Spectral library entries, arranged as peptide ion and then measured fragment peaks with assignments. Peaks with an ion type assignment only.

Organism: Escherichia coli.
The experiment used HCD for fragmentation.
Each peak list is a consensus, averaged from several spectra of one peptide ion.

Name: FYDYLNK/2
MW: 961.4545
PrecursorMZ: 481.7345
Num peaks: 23
120.081 100 F immonium
129.103 18 y1-H2O+
130.087 4 y1-NH3+
136.076 58 Y immonium
147.113 7 y1+
228.135 3 int LN
243.145 2 y2-H2O+
244.130 8 y2-NH3+
249.160 2 int YL-CO
261.156 25 y2+
277.155 2 int YL
283.145 30 a2+
311.139 2 b2+
357.214 2 y3-NH3+
374.241 9 y3+
391.198 1 int YLN
392.182 5 int DYL
426.167 3 b3+
442.162 7 int YDY
537.305 9 y4+
635.305 2 y5-NH3+
652.331 19 y5+
815.394 10 y6+
P(correct): 99%

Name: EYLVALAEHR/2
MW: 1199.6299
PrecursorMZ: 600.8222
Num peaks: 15
110.070 9 H immonium
136.074 17 Y immonium
175.117 13 y1+
265.116 39 a2+
275.099 12 b2-H2O+
293.110 48 b2+
312.175 17 y2+
388.183 18 b3-H2O+
398.220 6 y7++
406.193 19 b3+
487.249 10 b4-H2O+
512.253 28 y4+
625.335 37 y5+
696.370 100 y6+
795.437 52 y7+
P(correct): 99%

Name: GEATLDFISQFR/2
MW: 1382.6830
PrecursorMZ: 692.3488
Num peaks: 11
175.121 33 y1+
187.072 39 b2+
230.114 20 a3+
322.188 24 y2+
537.281 63 y4+
650.359 52 y5+
797.433 61 y6+
829.401 20 b8-H2O+
912.461 100 y7+
1025.539 24 y8+
1126.586 20 y9+
P(correct): 99%

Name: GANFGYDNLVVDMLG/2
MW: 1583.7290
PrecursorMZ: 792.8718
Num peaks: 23
120.082 88 F immonium
129.067 17 b2+
136.077 85 Y immonium
189.125 100 y2+
243.110 40 b3+
314.174 31 int VVD
320.167 15 y3+
343.165 19 int DNL
346.146 36 int VDM
360.159 14 int DML
362.185 23 a4+
390.176 20 b4+
442.234 20 int DNLV
593.239 13 b6-NH3+
610.266 13 b6+
822.315 16 b8-NH3+
839.329 12 b8+
934.418 15 b9-H2O+
935.402 63 b9-NH3+
952.420 48 b9+
1034.459 35 b10-NH3+
1051.494 27 b10+
1265.602 18 b12+
P(correct): 99%